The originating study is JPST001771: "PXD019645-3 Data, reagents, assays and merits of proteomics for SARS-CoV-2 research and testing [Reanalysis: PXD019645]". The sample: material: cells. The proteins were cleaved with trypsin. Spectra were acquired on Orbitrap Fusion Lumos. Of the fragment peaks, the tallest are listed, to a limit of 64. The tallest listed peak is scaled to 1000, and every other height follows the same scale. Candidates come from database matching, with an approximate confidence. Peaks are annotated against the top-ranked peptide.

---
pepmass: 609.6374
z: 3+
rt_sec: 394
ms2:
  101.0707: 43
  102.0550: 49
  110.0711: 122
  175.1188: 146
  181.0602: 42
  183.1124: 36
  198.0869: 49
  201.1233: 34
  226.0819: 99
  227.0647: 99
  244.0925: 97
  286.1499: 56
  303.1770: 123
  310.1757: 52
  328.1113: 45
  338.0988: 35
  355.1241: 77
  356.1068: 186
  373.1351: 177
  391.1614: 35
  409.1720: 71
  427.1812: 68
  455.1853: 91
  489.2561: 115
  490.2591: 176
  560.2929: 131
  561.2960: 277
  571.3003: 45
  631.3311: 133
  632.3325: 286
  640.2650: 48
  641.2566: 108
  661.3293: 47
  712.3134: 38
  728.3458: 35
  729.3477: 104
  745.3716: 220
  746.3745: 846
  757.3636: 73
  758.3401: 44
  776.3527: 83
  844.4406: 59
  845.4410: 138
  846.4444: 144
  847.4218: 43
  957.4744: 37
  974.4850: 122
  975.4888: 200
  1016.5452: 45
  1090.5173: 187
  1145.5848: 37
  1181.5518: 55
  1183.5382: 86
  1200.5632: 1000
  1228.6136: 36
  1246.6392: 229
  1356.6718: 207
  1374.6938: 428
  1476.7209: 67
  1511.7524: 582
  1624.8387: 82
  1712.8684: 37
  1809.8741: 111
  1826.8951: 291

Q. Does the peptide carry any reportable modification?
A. No modifications to list.

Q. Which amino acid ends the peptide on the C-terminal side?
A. R, that is, arginine.

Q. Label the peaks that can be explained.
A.
m/z 175.1188: y1 +R
m/z 1016.5452: y8
m/z 1145.5848: y9 +E
m/z 1246.6392: y10 +T
m/z 1374.6938: y11 +Q
m/z 1511.7524: y12 +H
m/z 1624.8387: y13 +L
m/z 286.1499: y4-NH3^2
m/z 1356.6718: y11-H2O
m/z 1826.8951: precursor
m/z 101.0707: Imm-Q
m/z 102.0550: Imm-E
m/z 110.0711: Imm-H

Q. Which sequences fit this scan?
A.
* DSLHQTESVLEEQRR (0.99)

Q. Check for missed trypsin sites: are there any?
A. The count is 1, after R14.

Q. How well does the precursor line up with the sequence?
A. Calculated m/z 609.6379 implies an error of -0.8 ppm.

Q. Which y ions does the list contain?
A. y1, y8, y9, y10, y11, y12 and y13.